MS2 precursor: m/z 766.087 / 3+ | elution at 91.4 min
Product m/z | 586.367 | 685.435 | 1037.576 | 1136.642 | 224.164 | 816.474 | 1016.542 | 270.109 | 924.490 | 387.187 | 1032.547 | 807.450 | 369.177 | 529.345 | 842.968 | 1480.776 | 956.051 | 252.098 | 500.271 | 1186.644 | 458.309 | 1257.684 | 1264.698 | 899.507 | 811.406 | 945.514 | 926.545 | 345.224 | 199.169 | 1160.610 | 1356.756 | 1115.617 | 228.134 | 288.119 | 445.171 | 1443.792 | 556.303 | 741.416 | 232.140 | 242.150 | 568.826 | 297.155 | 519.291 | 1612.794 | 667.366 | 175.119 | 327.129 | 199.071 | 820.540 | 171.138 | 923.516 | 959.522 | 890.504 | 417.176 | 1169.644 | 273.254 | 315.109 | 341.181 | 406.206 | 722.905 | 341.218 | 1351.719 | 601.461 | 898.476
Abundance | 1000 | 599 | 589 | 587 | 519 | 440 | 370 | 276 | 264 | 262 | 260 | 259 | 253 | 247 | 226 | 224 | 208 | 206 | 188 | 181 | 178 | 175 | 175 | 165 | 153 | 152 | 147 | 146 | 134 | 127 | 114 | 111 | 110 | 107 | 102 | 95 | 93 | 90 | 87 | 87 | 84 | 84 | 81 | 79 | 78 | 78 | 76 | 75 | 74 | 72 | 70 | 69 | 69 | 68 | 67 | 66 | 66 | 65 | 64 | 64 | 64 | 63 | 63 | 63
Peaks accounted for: 175.119 [y1]; 232.140 [y2]; 345.224 [y3]; 458.309 [y4]; 529.345 [y5]; 586.367 [y6]; 685.435 [y7]; 816.474 [y8]; 945.514 [y9]; 1032.547 [y10]; 1160.610 [y11]; 926.545 [y17 2+]; 445.171 [b4]; 811.406 [b7]; 406.206 [b7 2+]; 924.490 [b8]; 1037.576 [b9]; 519.291 [b9 2+]; 1136.642 [b10]; 568.826 [b10 2+]; 1264.698 [b11]; 1351.719 [b12]; 1480.776 [b13]; 667.366 [b12-H2O 2+]; 270.109 [a3]; 417.176 [a4]; 228.134 [int VQ]; 242.150 [int GAI]; 341.218 [int LVQ]
Best hit: (pyro)-QADFPLRILVQSEMVGAIIGR (confidence 99%)
Calculated monoisotopic mass: 2295.2409 Da; Share of listed intensity explained: 57%; Bonds covered: 15 of 20; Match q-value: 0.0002; Protein: IGF-II mRNA-binding protein, isoform L (Imp, M9NF14); Protein's organism: Drosophila melanogaster; Precursor neutral mass: 2295.239 Da; Residues whose order the peaks leave open: Q1-F4, P5-R7

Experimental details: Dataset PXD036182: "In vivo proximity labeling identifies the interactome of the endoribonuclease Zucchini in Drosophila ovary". The sample was prepared from Drosophila melanogaster. Experimental condition: material: ovary; extract: streptavidin-enriched biotinylated peptides. The digesting enzyme was trypsin. Spectra were acquired by HCD fragmentation; the instrument was Orbitrap Eclipse.